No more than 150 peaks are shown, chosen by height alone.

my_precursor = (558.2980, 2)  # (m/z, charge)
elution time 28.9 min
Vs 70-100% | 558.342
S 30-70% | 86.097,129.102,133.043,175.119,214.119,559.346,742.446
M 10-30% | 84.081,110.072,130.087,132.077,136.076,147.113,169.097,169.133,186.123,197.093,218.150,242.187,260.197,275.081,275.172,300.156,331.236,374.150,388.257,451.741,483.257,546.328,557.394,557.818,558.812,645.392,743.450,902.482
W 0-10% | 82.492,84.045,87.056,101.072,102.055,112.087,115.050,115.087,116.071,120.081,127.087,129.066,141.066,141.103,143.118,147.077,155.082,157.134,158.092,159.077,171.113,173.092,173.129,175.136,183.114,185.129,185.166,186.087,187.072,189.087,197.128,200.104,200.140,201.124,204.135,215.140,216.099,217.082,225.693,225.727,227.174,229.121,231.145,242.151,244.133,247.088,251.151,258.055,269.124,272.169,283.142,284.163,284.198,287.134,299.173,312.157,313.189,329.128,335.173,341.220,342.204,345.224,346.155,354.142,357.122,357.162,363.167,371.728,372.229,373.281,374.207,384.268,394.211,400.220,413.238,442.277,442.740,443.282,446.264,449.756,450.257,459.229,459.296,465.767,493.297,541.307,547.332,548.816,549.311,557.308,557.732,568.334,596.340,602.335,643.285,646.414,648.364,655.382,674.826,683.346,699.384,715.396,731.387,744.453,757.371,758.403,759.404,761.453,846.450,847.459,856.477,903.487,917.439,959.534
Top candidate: VNC(cam)PVSQALK - secure
PTMs: carbamidomethylation on C3 | Molecular formula: C47H82N14O15S | Error: +0.9 ppm | From protein: OsmC family protein (OGH68_29345, A0ABY6IDU7) | Protein positions: 122-131 | Organism: Streptomyces peucetius | Neutral mass: 1114.581 Da | Order taken from the database: V1-N2
Fragment annotation:
147.113 y1
260.197 y2
331.236 y3
459.296 y4
546.328 y5
645.392 y6
742.446 y7
371.728 y7^2
902.482 y8
451.741 y8^2
214.119 b2
374.150 b3
129.102 y1-H2O
130.087 y1-NH3
242.187 y2-H2O
442.740 y8-H2O^2
197.093 b2-NH3
357.122 b3-NH3
186.123 a2
346.155 a3
269.124 internal-SQA-H2O
284.163 internal-PVS
287.134 internal-SQA
313.189 internal-QAL
357.162 internal-C(cam)PV
400.220 internal-SQAL
483.257 internal-PVSQA
596.340 internal-PVSQAL
84.045 immonium Q-NH3
84.081 immonium K-NH3
86.097 immonium L/I
87.056 immonium N
101.072 immonium Q
133.043 immonium C(cam)
372.229 y7^2+i
547.332 y5+i
743.450 y7+i
744.453 y7+2i
903.487 y8+i

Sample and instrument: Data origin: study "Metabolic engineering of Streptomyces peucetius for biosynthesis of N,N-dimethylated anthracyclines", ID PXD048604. The sample analysed here came from Streptomyces peucetius subsp. caesius. Cleaved with trypsin. The spectra come from Q Exactive HF, and fragmentation was by HCD.